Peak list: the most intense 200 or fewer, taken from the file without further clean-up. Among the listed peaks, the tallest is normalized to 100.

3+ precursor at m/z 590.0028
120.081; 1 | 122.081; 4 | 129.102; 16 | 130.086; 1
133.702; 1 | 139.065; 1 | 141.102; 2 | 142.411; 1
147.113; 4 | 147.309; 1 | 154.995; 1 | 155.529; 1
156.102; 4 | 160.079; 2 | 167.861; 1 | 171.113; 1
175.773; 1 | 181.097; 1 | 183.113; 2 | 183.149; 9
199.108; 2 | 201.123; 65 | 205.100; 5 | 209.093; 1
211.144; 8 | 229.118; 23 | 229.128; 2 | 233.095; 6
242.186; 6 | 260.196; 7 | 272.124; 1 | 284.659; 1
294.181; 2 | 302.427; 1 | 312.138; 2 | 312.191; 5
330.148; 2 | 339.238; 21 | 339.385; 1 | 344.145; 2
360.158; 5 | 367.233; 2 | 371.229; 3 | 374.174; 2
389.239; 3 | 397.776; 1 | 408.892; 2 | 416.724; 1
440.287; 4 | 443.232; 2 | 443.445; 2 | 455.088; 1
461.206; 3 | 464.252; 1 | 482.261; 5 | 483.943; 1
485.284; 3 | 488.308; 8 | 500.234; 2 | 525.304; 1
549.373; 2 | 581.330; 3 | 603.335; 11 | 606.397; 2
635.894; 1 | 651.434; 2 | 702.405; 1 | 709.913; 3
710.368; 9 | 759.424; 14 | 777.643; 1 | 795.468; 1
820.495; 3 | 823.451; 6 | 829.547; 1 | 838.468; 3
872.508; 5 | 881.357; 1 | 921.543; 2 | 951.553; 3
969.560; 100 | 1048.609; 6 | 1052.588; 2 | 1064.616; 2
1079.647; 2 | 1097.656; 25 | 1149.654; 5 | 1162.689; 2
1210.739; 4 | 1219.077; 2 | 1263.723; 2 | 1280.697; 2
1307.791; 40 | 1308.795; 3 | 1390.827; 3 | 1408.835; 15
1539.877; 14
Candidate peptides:
#1 DIMTPLKPIGVDVEIK (0.99)
PTMs: none; Theoretical neutral mass: 1766.9852 Da; Precursor error: +0.8 ppm; Intensity explained: 84%; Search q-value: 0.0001
Peak labels: 129.102 (y1-H2O), 130.086 (y1-NH3), 147.113 (y1), 171.113 (internal-IG), 181.097 (internal-TP-H2O), 183.149 (internal-PL-CO), 199.108 (internal-TP), 201.123 (a2), 205.100 (internal-MT-CO), 211.144 (internal-PL), 229.118 (b2), 233.095 (internal-MT), 242.186 (y2-H2O), 260.196 (y2), 272.124 (internal-GVD), 294.181 (internal-TPL-H2O), 312.138 (internal-MTP-H2O), 312.191 (internal-TPL), 330.148 (internal-MTP), 339.238 (internal-PLK), 344.145 (internal-DVE), 360.158 (b3), 367.233 (internal-PIGV), 371.229 (y3-H2O), 389.239 (y3), 440.287 (internal-TPLK), 443.232 (internal-IMTP), 461.206 (b4), 482.261 (internal-PIGVD), 485.284 (y9++), 488.308 (y4), 549.373 (internal-PLKPI), 581.330 (internal-PIGVDV), 603.335 (y5), 606.397 (internal-PLKPIG), 702.405 (y6), 759.424 (y7), 872.508 (y8), 951.553 (y9-H2O), 969.560 (y9), 1079.647 (y10-H2O), 1097.656 (y10), 1210.739 (y11), 1280.697 (b12), 1307.791 (y12), 1308.795 (y12 isotope), 1390.827 (y13-H2O), 1408.835 (y13), 1539.877 (y14)

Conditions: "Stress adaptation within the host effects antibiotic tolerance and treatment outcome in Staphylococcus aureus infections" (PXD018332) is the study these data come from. Sample from Staphylococcus aureus. The sample: extract: insoluble protein fraction, trypsin digest. Digestion of the proteins employed trypsin. MS used: Q Exactive.